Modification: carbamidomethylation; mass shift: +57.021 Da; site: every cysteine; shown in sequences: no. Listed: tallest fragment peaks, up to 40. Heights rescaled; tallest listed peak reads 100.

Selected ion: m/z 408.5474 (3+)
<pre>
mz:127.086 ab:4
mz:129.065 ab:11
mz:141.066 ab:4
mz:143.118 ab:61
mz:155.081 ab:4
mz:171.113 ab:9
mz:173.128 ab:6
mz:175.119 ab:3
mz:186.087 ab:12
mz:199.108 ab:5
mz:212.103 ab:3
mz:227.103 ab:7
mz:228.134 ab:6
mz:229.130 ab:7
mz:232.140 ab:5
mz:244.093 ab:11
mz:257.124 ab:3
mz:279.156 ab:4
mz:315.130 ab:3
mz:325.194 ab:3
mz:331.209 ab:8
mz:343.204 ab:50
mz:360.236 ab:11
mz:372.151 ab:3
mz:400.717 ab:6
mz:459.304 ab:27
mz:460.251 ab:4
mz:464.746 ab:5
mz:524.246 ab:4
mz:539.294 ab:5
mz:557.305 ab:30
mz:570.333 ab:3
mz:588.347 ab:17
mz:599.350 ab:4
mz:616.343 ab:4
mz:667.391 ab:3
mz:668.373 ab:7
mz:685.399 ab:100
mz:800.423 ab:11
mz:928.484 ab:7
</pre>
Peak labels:
175.119  y1
460.251  y4
557.305  y5
279.156  y5++
928.484  y8
464.746  y8++
539.294  y5-H2O
141.066  b2-H2O
Likeliest peptide: SAHSQRPAVDR (90%)
Modified residues: none
Calculated monoisotopic mass: 1222.6167 Da
Matched intensity: 13%
Protein match: Uncharacterized protein (ERS027661_03568, A0A655J045)
Position in protein: 123-133
Order not shown by the fragments: S1-H3, S4-R6, A8-D10

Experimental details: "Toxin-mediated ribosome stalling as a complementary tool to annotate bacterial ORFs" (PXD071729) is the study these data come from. Source species: Mycobacterium tuberculosis H37Rv. Proteins were proteolysed with trypsin. Spectra were acquired on Orbitrap Eclipse.